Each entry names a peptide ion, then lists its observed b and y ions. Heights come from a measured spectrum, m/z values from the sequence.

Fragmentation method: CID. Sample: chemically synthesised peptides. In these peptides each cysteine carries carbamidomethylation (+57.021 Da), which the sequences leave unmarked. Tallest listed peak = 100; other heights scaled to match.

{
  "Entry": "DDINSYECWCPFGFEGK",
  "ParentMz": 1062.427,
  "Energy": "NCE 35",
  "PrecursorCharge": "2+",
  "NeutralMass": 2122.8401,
  "productMz": [1977.7418, 1920.7203, 1791.6777, 1780.7094, 1666.6665, 1644.6094, 1587.5879, 1579.6344, 1440.5195, 1416.5712, 1343.4667, 1287.5286, 1183.4360, 1127.4979, 1004.9138, 997.3568, 947.4004, 941.4186, 890.8583, 837.3261, 781.3879, 708.2835, 684.3351, 545.2202, 537.2667, 480.2453, 458.1881, 333.1768],
  "h": [2, 9, 7, 1, 11, 3, 9, 12, 1, 38, 33, 39, 19, 20, 1, 7, 10, 58, 15, 9, 100, 6, 3, 4, 19, 5, 2, 4],
  "ion": ["b16", "b15", "b14", "y14", "y13", "b13", "b12", "y12", "b11", "y11", "b10", "y10", "b9", "y9", "y16 2+", "b8", "y15 2+", "y8", "y14 2+", "b7", "y7", "b6", "y6", "b5", "y5", "y4", "b4", "y3"]
}

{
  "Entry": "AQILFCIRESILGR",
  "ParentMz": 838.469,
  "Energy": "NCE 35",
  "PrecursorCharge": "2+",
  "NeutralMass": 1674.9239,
  "productMz": [1501.8196, 1476.8356, 1444.7981, 1363.7515, 1331.7140, 1250.6674, 1218.6300, 1131.5979, 1103.5990, 1002.5554, 943.5684, 846.4542, 830.4843, 802.9507, 751.4134, 738.9214, 733.3702, 722.9027, 682.3794, 674.3832, 666.3607, 625.8373, 609.8186, 573.3395, 566.3026, 552.3032, 545.3406, 501.7813, 472.2878, 458.3085, 426.2711, 415.7458, 345.2245, 313.1870],
  "h": [40, 2, 16, 4, 28, 7, 15, 56, 34, 27, 10, 5, 100, 16, 5, 21, 10, 2, 18, 50, 5, 17, 7, 9, 2, 10, 79, 2, 7, 11, 11, 7, 12, 35],
  "ion": ["b13", "y12", "b12", "y11", "b11", "y10", "b10", "b9", "y9", "b8", "y8", "b7", "y7", "y13 2+", "b13 2+", "y12 2+", "b6", "b12 2+", "y11 2+", "y6", "b11 2+", "y10 2+", "b10 2+", "b5", "b9 2+", "y9 2+", "y5", "b8 2+", "y8 2+", "y4", "b4", "y7 2+", "y3", "b3"]
}

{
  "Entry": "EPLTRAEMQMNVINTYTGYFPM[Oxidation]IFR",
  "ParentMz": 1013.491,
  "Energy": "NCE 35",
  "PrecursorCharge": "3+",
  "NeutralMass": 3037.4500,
  "productMz": [1891.9041, 1851.9098, 1638.7985, 1627.7931, 1525.7144, 1513.7501, 1455.2109, 1432.6764, 1411.6715, 1406.6846, 1400.6661, 1359.1422, 1310.6238, 1302.6002, 1301.5977, 1299.6188, 1229.0825, 1221.5681, 1187.5547, 1186.0496, 1180.5562, 1147.5604, 1121.5283, 1107.0220, 1056.5143, 1046.5128, 1025.4902, 996.9795, 991.9788, 989.4913, 946.4557, 928.4557, 926.4586, 869.4371, 864.9240, 826.4280, 819.9029, 814.4001, 797.4152, 763.3608, 757.3787, 706.3394, 700.8367, 679.3596, 668.3726, 655.8156, 651.3025, 597.3355, 594.2810, 582.3068, 574.2839, 528.7607, 523.7600, 495.2493, 464.7315, 441.2344, 435.2714, 413.7177, 399.2112, 340.1867, 334.6899, 322.1874],
  "h": [1, 4, 9, 4, 17, 15, 5, 11, 16, 3, 18, 7, 34, 10, 6, 6, 7, 6, 9, 10, 72, 100, 7, 50, 7, 76, 5, 38, 51, 45, 38, 35, 18, 12, 17, 73, 9, 18, 12, 9, 23, 3, 29, 84, 8, 4, 7, 4, 4, 6, 1, 5, 2, 3, 3, 2, 3, 3, 2, 3, 1, 5],
  "ion": ["b16", "y15", "y13", "b14", "y12", "b13", "y24 2+", "b24 2+", "y11", "y23 2+", "b12", "b23 2+", "y10", "b22 2+", "b11", "y21 2+", "b21 2+", "y20 2+", "b10", "y19 2+", "b20 2+", "y9", "y18 2+", "b19 2+", "b9", "y8", "b18 2+", "b17 2+", "y16 2+", "y7", "b16 2+", "b8", "y15 2+", "y14 2+", "b15 2+", "y6", "y13 2+", "b14 2+", "b7", "y12 2+", "b13 2+", "y11 2+", "b12 2+", "y5", "b6", "y10 2+", "b11 2+", "b5", "b10 2+", "y4", "y9 2+", "b9 2+", "y8 2+", "y7 2+", "b8 2+", "b4", "y3", "y6 2+", "b7 2+", "b3", "b6 2+", "y2"]
}

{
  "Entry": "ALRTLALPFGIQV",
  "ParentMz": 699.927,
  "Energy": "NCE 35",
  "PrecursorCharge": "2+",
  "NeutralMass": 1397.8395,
  "productMz": [1153.7092, 1058.6245, 1040.6251, 983.6036, 844.4927, 836.5353, 773.4556, 739.4825, 664.4084, 660.3715, 641.3875, 626.3984, 607.8664, 577.3582, 563.3188, 555.3613, 520.8162, 416.2504, 341.2296, 313.7029, 246.1448],
  "h": [28, 3, 6, 8, 4, 2, 13, 100, 4, 91, 23, 20, 5, 19, 8, 8, 8, 2, 2, 1, 5],
  "ion": ["b11", "y10", "b10", "b9", "y8", "b8", "y7", "b7", "y12 2+", "y6", "b12 2+", "b6", "y11 2+", "b11 2+", "y5", "b5", "b10 2+", "y4", "b3", "b6 2+", "y2"]
}

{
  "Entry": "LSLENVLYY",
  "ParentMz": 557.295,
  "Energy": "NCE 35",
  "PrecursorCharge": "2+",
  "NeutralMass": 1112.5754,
  "productMz": [932.5088, 800.3825, 769.4454, 671.3399, 656.3614, 557.2930, 458.2286, 443.2500, 345.1445, 182.0812],
  "h": [100, 2, 40, 7, 48, 2, 47, 11, 58, 52],
  "ion": ["b8", "y6", "b7", "y5", "b6", "b5", "y3", "b4", "y2", "y1"]
}

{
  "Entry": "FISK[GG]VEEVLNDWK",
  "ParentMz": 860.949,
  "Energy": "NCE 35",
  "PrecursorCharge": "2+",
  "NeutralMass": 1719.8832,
  "productMz": [1574.7849, 1460.7380, 1388.7056, 1373.7059, 1273.6787, 1159.6357, 1131.5681, 1046.5516, 1032.4996, 947.4833, 903.4570, 818.4407, 787.8961, 787.4147, 774.4145, 730.8726, 694.8564, 689.3981, 687.3566, 675.3461, 637.3430, 590.3297, 580.3215, 562.2620, 516.7535, 452.2322, 448.2191, 409.7240, 348.1918, 333.1921, 261.1598],
  "h": [11, 18, 35, 6, 12, 43, 69, 42, 96, 14, 31, 28, 4, 7, 32, 100, 3, 38, 24, 61, 2, 13, 2, 49, 4, 18, 12, 2, 3, 57, 3],
  "ion": ["b12", "y11", "b11", "y10", "b10", "b9", "y9", "b8", "y8", "b7", "y7", "b6", "b12 2+", "y12 2+", "y6", "y11 2+", "b11 2+", "b5", "y10 2+", "y5", "b10 2+", "b4", "b9 2+", "y4", "y8 2+", "y7 2+", "y3", "b6 2+", "b3", "y2", "b2"]
}

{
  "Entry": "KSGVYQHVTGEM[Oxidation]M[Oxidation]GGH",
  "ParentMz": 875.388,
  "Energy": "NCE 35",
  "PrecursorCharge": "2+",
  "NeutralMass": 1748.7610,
  "productMz": [1594.6989, 1480.6559, 1378.5514, 1333.6205, 1186.5851, 1087.4296, 1057.5425, 1000.5211, 950.3706, 899.4734, 851.3022, 811.3403, 800.4050, 797.8531, 769.3423, 767.8243, 750.2545, 740.8316, 739.3136, 693.2331, 663.3461, 564.1905, 535.2875, 500.7642, 417.1551, 372.2242],
  "h": [8, 3, 3, 5, 13, 17, 4, 13, 12, 36, 29, 100, 13, 28, 7, 24, 17, 5, 4, 4, 12, 8, 9, 8, 3, 4],
  "ion": ["b15", "b13", "y12", "b12", "b11", "y10", "b10", "b9", "y9", "b8", "y8", "y15 2+", "b7", "b15 2+", "b14 2+", "y14 2+", "y7", "b13 2+", "y13 2+", "y6", "b6", "y5", "b5", "b9 2+", "y4", "b4"]
}

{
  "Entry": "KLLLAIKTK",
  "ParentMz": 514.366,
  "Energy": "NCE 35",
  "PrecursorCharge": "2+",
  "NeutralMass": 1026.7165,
  "productMz": [899.6288, 881.6182, 786.5447, 780.5706, 673.4607, 652.4756, 560.3766, 539.3915, 489.3395, 468.3544, 450.3181, 441.3128, 393.7760, 376.2554, 355.2704, 337.2340, 326.7415, 248.1605, 242.1863, 147.1128],
  "h": [100, 23, 99, 29, 52, 29, 44, 20, 24, 24, 34, 8, 2, 16, 14, 9, 4, 19, 17, 1],
  "ion": ["y8", "b8", "y7", "b7", "y6", "b6", "y5", "b5", "y4", "b4", "y8 2+", "b8 2+", "y7 2+", "y3", "b3", "y6 2+", "b6 2+", "y2", "b2", "y1"]
}

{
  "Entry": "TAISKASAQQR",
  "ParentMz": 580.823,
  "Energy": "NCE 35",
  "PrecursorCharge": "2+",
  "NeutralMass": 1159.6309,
  "productMz": [988.5534, 986.5266, 875.4694, 858.4680, 788.4373, 730.4094, 660.3423, 659.3723, 589.3052, 572.3402, 530.2989, 502.2732, 501.3031, 494.7803, 438.2383, 431.2361, 429.7376, 394.7223, 373.2082, 303.1775, 286.1761, 175.1190, 173.0921],
  "h": [4, 3, 34, 5, 23, 5, 100, 6, 50, 60, 7, 13, 6, 52, 38, 6, 3, 7, 10, 4, 7, 1, 2],
  "ion": ["y9", "b10", "y8", "b9", "y7", "b8", "y6", "b7", "y5", "b6", "y10 2+", "y4", "b5", "y9 2+", "y8 2+", "y3", "b9 2+", "y7 2+", "b4", "y2", "b3", "y1", "b2"]
}

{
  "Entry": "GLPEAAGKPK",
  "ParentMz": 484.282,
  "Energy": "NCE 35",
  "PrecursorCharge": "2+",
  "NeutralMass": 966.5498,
  "productMz": [797.4516, 724.3988, 700.3988, 571.3562, 539.2824, 500.3191, 468.2453, 429.2820, 399.2294, 244.1656],
  "h": [10, 2, 3, 10, 3, 5, 2, 5, 100, 3],
  "ion": ["y8", "b8", "y7", "y6", "b6", "y5", "b5", "y4", "y8 2+", "y2"]
}